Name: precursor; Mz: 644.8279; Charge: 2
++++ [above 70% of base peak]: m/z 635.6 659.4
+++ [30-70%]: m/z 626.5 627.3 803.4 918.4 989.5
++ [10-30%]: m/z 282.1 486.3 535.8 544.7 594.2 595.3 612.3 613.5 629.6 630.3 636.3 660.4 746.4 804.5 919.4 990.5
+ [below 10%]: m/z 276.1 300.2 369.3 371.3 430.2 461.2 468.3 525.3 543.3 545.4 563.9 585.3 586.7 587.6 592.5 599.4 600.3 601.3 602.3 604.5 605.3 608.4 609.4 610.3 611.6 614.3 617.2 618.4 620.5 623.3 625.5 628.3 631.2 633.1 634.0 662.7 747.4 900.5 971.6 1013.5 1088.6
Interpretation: VTVADGSPTGQTR - very high
PTMs: none; Elemental formula: C52H89N17O21; Precursor error: -0.5 ppm; Backbone bonds with an ion: 8 of 12; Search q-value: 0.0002; Measured neutral mass: 1287.641 Da
Marked peaks:
ion	m/z
y2	276.1
y4	461.2
y6	659.4
y7	746.4
y8	803.4
y9	918.4
y10	989.5
y11	1088.6
y11(2+)	544.7
b3	300.2
b4	371.3
b5	486.3
b6	543.3
b7	630.3
b11	1013.5
y9-H2O	900.5
y11-H2O(2+)	535.8
b3-H2O	282.1
b5-H2O	468.3
b6-H2O	525.3
b7-H2O	612.3
a7	602.3
prec-H2O(2+)	635.6
b7-H2O M+1	613.5
b7 M+1	631.2
y6 M+1	660.4
y7 M+1	747.4
y8 M+1	804.5
y9 M+1	919.4
y10 M+1	990.5

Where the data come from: Sample: Haloferax volcanii. Recorded for this sample: strain: H66; genotype: wild type; material: cells; extract: cytosolic fraction; medium: Hv-Ca medium with uracil; time: exponential phase (OD650 0.6-0.74). The protease here was trypsin. The instrument in this experiment was LTQ Orbitrap Velos; ions were fragmented by CID. Fragment m/z values are accurate only to about 0.5.